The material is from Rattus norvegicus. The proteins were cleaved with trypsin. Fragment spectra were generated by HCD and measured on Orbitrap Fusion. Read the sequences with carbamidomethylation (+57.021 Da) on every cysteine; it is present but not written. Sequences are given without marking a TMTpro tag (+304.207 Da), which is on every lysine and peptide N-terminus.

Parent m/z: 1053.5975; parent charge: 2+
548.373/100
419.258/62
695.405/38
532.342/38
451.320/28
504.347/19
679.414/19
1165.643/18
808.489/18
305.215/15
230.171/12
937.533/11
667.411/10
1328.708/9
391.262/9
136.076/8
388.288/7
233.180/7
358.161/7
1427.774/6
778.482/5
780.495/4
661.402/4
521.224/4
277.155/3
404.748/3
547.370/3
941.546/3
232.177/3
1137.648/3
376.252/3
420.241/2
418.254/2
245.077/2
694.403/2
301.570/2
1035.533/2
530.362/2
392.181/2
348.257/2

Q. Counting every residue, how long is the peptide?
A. 12 residues in total.

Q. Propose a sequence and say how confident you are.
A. NIYLEDIYVMPK (0.99)

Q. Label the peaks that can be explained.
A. 548.373 (y2), 419.258 (b1), 695.405 (b3), 532.342 (b2), 451.320 (y1), 504.347 (a2), 679.414 (y3), 1165.643 (b7), 808.489 (b4), 305.215 (tag ion), 937.533 (b5), 667.411 (a3), 1328.708 (b8), 391.262 (a1), 136.076 (imm(Y)), 358.161 (internal-LED), 1427.774 (b9), 778.482 (y4), 780.495 (a4), 661.402 (y3-H2O), 521.224 (internal-YLED), 277.155 (internal-IY), 941.546 (y5), 1137.648 (a7), 245.077 (internal-ED), 1035.533 (b6-NH3), 530.362 (y2-H2O), 392.181 (internal-DIY)

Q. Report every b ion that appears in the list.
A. b1, b2, b3, b4, b5, b7, b8 and b9.

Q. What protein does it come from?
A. Spermidine/spermine N1-acetyltransferase family member 2 (Sat2, A0A0G2K1J8), residues 172 to 183.

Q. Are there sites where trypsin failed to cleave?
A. No missed cleavages.